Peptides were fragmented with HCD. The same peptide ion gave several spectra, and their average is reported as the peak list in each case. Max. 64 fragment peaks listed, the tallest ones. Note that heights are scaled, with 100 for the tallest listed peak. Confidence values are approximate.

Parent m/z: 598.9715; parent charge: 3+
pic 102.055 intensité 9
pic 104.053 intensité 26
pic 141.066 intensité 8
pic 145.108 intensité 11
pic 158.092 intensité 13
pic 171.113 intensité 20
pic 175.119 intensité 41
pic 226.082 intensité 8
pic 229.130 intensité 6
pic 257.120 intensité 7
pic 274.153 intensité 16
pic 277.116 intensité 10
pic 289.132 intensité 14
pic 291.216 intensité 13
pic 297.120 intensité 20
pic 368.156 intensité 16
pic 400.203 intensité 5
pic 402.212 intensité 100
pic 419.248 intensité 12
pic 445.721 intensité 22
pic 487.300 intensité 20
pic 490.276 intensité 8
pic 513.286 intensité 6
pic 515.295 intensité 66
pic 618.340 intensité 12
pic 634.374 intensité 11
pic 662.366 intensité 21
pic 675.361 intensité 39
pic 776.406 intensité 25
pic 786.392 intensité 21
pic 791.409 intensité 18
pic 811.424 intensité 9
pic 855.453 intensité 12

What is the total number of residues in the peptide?
The peptide is 15 residues long.

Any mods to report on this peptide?
Yes. Reportable: an iTRAQ 4-plex tag on the N-terminus.

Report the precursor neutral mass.
Take the m/z, subtract 1.00728, multiply what remains by 3, and you get 1793.893 Da.

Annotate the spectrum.
  175.119 y1 +R
  419.248 y3 +IM
  490.276 y4 +A
  618.340 y6 +GA
  675.361 y7 +G
  776.406 y8 +T
  274.153 b1 +(+144.10)-E
  402.212 b2 +Q
  515.295 b3 +I
  662.366 b4 +F
  791.409 b5 +E
  158.092 y1-17
  289.132 y2-17
  855.453 y9-18
  487.300 a3
  634.374 a4
  257.120 int GGAA
  277.116 int FE
  102.055 immonium E
  104.053 immonium M
  145.108 intact tag

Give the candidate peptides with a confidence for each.
1) (+144.10)-EQIFEMPTGGAAIMR (confidence 99%)

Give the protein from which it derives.
Photosystem I reaction center subunit II-1, chloroplastic (psaD1, Q9S7H1), residues 107 to 121; it is shared, with other genes numbering 1.

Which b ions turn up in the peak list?
b1, b2, b3, b4 and b5.

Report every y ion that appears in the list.
y1, y3, y4, y6, y7 and y8.

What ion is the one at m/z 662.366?
The signal at m/z 662.366 is annotated b4: the first 4 residues (EQIF), charge 1+.